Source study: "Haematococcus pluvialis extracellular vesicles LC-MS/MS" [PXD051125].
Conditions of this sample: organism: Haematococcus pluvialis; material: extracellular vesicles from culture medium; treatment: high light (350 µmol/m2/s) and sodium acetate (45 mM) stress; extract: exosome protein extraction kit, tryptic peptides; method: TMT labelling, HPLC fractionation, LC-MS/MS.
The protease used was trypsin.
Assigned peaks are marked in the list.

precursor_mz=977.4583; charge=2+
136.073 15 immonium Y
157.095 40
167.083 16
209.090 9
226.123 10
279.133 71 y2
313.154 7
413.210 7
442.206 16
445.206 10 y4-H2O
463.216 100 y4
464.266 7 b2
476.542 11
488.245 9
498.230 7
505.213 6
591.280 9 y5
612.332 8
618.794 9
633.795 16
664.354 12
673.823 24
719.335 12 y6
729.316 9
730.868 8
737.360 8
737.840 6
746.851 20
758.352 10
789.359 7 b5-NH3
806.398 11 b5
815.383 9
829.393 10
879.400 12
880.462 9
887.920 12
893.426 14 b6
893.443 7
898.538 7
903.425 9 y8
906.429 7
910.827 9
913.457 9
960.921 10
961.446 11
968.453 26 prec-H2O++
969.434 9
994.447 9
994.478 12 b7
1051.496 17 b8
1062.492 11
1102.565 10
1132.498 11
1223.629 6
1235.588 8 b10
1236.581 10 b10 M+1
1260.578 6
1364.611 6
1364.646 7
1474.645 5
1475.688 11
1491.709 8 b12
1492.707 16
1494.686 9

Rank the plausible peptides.
1. [+229.1629]-AYNNNSTGPSQQPSPY (99%)

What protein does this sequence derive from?
DNA-directed RNA polymerase subunit (rpoC1b, A0A0S2IDC2, Haematococcus lacustris), residues 520 to 535; number of other genes with the same peptide: 1.

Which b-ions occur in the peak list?
b2, b5, b6, b7, b8, b10 and b12.